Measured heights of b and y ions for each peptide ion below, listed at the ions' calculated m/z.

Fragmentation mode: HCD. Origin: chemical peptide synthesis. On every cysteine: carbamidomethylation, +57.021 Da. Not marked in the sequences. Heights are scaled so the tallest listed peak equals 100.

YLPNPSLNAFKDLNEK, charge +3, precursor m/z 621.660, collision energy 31
147.11, 4% <y1>
276.16, 2% <y2>
277.15, 11% <b2>
390.20, 4% <y3>
503.28, 6% <y4>
596.32, 3% <y10^2>
618.31, 5% <y5>
639.84, 5% <y11^2>
688.36, 100% <y12^2>
745.39, 23% <y13^2>
746.40, 7% <y6>
793.91, 51% <y14^2>
794.41, 39% <b14^2>
893.47, 6% <y7>
964.51, 3% <y8>
1078.55, 7% <y9>
1278.67, 3% <y11>
1375.72, 7% <y12>

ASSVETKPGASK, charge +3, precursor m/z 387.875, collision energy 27
147.11, 21% <y1>
159.08, 39% <b2>
230.13, 5% <y5^2>
234.14, 9% <y2>
246.11, 3% <b3>
344.70, 12% <y7^2>
352.18, 2% <b7^2>
362.20, 7% <y4>
409.22, 27% <y8^2>
458.76, 37% <y9^2>
459.26, 100% <y5>
502.27, 55% <y10^2>
545.79, 56% <y11^2>
587.35, 15% <y6>
688.40, 46% <y7>
800.41, 7% <b8>
817.44, 64% <y8>
916.51, 7% <y9>

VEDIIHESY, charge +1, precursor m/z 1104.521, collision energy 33
182.08, 7% <y1>
229.12, 14% <b2>
269.11, 1% <y2>
344.15, 77% <b3>
398.16, 2% <y3>
457.23, 57% <b4>
535.21, 100% <y4>
570.31, 19% <b5>
648.30, 17% <y5>
707.37, 51% <b6>
761.38, 4% <y6>
836.41, 44% <b7>
876.41, 4% <y7>
923.45, 15% <b8>

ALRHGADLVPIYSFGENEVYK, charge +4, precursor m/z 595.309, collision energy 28
147.11, 13% <y1>
185.13, 3% <b2>
310.18, 24% <y2>
381.89, 5% <b11^3>
391.19, 1% <y6^2>
409.24, 9% <y3>
417.73, 40% <b8^2>
419.70, 4% <y7^2>
465.26, 8% <b13^3>
467.27, 3% <b9^2>
493.23, 32% <y8^2>
536.75, 4% <y9^2>
538.29, 6% <y4>
572.34, 30% <b11^2>
652.33, 25% <y5>
653.87, 28% <b12^2>
697.38, 26% <b13^2>
770.92, 3% <b14^2>
781.37, 19% <y6>
799.43, 3% <b15^2>
834.46, 5% <b8>
838.39, 100% <y7>
933.53, 2% <b9>
985.46, 26% <y8>
1035.03, 1% <b19^2>
1072.49, 22% <y9>
1235.56, 2% <y10>

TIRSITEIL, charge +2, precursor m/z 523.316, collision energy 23
132.10, 21% <y1>
215.14, 3% <b2>
245.19, 13% <y2>
371.24, 1% <b3>
401.23, 25% <b7^2>
457.77, 19% <b8^2>
458.27, 8% <b4>
475.28, 1% <y4>
571.36, 4% <b5>
672.40, 6% <b6>
801.45, 100% <b7>
831.49, 3% <y7>
914.53, 43% <b8>

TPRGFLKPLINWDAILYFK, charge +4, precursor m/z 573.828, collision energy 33
147.11, 40% <y1>
285.67, 9% <y4^2>
294.18, 51% <y2>
457.24, 58% <y3>
505.81, 16% <b9^2>
562.35, 32% <b10^2>
570.33, 100% <y4>
619.37, 33% <b11^2>
672.38, 38% <b6>
683.41, 42% <y5>
698.39, 10% <y11^2>
712.41, 18% <b12^2>
754.45, 63% <y6>
769.93, 40% <b13^2>
800.48, 25% <b7>
805.45, 26% <b14^2>
869.48, 42% <y7>

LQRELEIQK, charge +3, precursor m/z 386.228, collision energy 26
147.11, 15% <y1>
194.63, 1% <y3^2>
199.63, 1% <b3^2>
242.15, 9% <b2>
259.15, 1% <y4^2>
264.15, 5% <b4^2>
275.17, 10% <y2>
315.69, 1% <y5^2>
320.69, 1% <b5^2>
385.21, 4% <b6^2>
388.26, 16% <y3>
398.25, 2% <b3>
458.27, 29% <y7^2>
517.30, 15% <y4>
522.30, 100% <y8^2>
527.29, 15% <b4>
630.38, 3% <y5>
640.38, 7% <b5>
759.42, 1% <y6>
769.42, 32% <b6>
882.50, 4% <b7>

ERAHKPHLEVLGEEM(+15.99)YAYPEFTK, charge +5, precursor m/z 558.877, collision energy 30
147.11, 8% <y1>
248.16, 9% <y2>
286.15, 2% <b2>
311.17, 18% <y5^2>
311.67, 8% <b5^2>
323.85, 2% <b8^3>
366.86, 10% <b9^3>
392.70, 5% <y6^2>
395.23, 17% <y3>
399.89, 16% <b10^3>
428.73, 6% <b7^2>
437.58, 6% <b11^3>
456.59, 14% <b12^3>
485.27, 6% <b8^2>
494.25, 5% <b4>
499.60, 21% <b13^3>
524.27, 8% <y4>
542.62, 20% <b14^3>
549.79, 20% <b9^2>
591.63, 23% <b15^3>
599.33, 62% <b10^2>
621.32, 100% <y5>
622.34, 38% <b5>
655.87, 50% <b11^2>
684.38, 39% <b12^2>
748.90, 72% <b13^2>
766.38, 5% <y19^3>
784.39, 66% <y6>
813.42, 63% <b14^2>
855.42, 27% <y7>
886.94, 24% <b15^2>
1018.49, 11% <y8>

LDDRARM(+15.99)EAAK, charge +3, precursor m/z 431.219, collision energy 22
147.11, 16% <y1>
229.12, 14% <b2>
344.15, 9% <b3>
474.76, 22% <y8^2>
502.23, 16% <b8^2>
532.27, 35% <y9^2>
537.75, 8% <b9^2>
573.27, 100% <b10^2>
589.78, 8% <y10^2>